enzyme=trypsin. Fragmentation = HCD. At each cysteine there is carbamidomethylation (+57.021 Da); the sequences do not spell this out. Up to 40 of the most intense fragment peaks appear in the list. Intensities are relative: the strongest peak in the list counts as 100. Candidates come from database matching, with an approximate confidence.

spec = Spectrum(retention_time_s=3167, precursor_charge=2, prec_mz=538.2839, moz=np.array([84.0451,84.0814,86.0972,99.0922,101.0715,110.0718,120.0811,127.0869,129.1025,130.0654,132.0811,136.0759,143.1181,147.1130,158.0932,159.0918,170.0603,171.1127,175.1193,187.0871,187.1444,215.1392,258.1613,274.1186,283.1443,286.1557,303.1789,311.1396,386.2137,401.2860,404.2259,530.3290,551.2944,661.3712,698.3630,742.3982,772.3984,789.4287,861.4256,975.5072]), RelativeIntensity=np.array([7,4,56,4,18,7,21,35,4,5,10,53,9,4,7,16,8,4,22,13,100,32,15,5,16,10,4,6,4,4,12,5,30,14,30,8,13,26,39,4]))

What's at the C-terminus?
The residue is arginine (R).

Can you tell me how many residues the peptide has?
A total of 9 residues.

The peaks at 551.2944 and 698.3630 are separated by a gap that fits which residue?
A gap of 147.0686 fits phenylalanine (F), residue mass 147.0684.

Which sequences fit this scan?
TLYFFTAGR (99%)

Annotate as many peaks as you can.
a2 (187.1444), imm. L/I (86.0972), imm. Y (136.0759), y7 (861.4256), b2 (215.1392), y5 (551.2944), y6 (698.3630), y1 (175.1193), imm. F (120.0811), int. YF-CO (283.1443), y4 (404.2259), y1-NH3 (158.0932), int. YF (311.1396), y3 (303.1789), y4-H2O (386.2137)

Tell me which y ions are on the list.
y1, y3, y4, y5, y6 and y7.

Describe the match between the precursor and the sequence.
The m/z should be 538.2822 in theory, so the error is +3.2 ppm.

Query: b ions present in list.
b2.

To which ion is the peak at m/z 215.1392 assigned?
At m/z 215.1392: b2, corresponding to the first 2 residues (TL), charge 1+.